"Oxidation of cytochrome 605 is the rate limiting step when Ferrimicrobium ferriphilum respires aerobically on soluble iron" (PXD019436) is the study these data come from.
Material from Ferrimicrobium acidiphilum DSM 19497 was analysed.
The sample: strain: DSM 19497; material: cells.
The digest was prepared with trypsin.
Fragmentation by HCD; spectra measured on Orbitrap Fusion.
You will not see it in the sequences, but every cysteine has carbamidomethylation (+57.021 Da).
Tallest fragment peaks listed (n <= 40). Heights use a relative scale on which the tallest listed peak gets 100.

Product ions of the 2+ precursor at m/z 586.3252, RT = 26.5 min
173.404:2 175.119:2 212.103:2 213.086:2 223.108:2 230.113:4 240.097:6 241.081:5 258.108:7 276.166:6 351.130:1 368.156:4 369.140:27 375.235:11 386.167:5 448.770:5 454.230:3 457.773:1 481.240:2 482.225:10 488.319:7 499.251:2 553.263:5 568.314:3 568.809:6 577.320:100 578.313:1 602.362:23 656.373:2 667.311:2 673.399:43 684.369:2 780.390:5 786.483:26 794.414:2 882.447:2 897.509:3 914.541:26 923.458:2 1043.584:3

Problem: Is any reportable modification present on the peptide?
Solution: None to report.

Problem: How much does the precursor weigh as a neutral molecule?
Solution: That works out to 1170.636 Da: (m/z − 1.00728) × 2.

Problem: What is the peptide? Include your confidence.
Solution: QEQLANIVTR (0.99)

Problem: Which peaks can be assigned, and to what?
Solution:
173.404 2 n/a
175.119 2 y1+
212.103 2 n/a
213.086 2 n/a
223.108 2 n/a
230.113 4 a2+
240.097 6 b2-H2O+
241.081 5 b2-NH3+
258.108 7 b2+
276.166 6 y2+
351.130 1 n/a
368.156 4 b3-H2O+
369.140 27 b3-NH3+
375.235 11 y3+
386.167 5 b3+
448.770 5 y8-H2O++
454.230 3 n/a
457.773 1 y8++
481.240 2 b4-H2O+
482.225 10 b4-NH3+
488.319 7 y4+
499.251 2 b4+
553.263 5 b5-NH3+
568.314 3 n/a
568.809 6 n/a
577.320 100 p-H2O++
578.313 1 n/a
602.362 23 y5+
656.373 2 y6-NH3+
667.311 2 n/a
673.399 43 y6+
684.369 2 n/a
780.390 5 b7-NH3+
786.483 26 y7+
794.414 2 n/a
882.447 2 n/a
897.509 3 y8-NH3+
914.541 26 y8+
923.458 2 n/a
1043.584 3 y9+

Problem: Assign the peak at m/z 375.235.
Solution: m/z 375.235 = y3+; the last 3 residues (VTR), charge 1+.

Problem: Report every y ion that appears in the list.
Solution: y1, y2, y3, y4, y5, y6, y7, y8 and y9.

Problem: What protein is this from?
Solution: Cell wall synthesis protein Wag31 (divIVA, A0A0D8FTM7), residues 146 to 155.

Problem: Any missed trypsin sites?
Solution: Missed cleavages: none.